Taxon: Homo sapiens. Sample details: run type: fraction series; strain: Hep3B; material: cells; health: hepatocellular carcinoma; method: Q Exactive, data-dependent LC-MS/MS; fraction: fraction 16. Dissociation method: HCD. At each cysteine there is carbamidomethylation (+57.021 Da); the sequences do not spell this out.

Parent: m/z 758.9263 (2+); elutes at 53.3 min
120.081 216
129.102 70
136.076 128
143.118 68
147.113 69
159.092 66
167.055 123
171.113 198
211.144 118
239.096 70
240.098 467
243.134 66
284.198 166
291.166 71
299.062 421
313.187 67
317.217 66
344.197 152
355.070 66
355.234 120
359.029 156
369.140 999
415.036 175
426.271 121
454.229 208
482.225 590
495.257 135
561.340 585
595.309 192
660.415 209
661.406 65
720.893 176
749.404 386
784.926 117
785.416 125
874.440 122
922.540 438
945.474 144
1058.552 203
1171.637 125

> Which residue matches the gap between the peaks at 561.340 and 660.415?
It works out to 99.075, which fits valine (V) (residue mass 99.068).

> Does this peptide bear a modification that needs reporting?
Yes, it has cyclisation to pyroglutamate on the N-terminus.

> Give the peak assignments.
{"120.081": "immonium F", "129.102": "y1-H2O", "136.076": "immonium Y", "143.118": "internal-VA-CO", "147.113": "y1", "171.113": "internal-VA", "240.098": "b2", "243.134": "internal-EL", "317.217": "y3", "344.197": "internal-VPF", "369.140": "b3", "454.229": "a4", "482.225": "b4", "561.340": "y5", "595.309": "b5", "660.415": "y6", "922.540": "y8"}

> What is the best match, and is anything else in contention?
(pyro)-QQELLYVVPFVAK (99%)

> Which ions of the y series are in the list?
y1, y3, y5, y6 and y8.

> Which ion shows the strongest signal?
Peak at m/z 369.140, assigned b3: the first 3 residues (QQE), charge 1+.

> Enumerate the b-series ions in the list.
b2, b3, b4 and b5.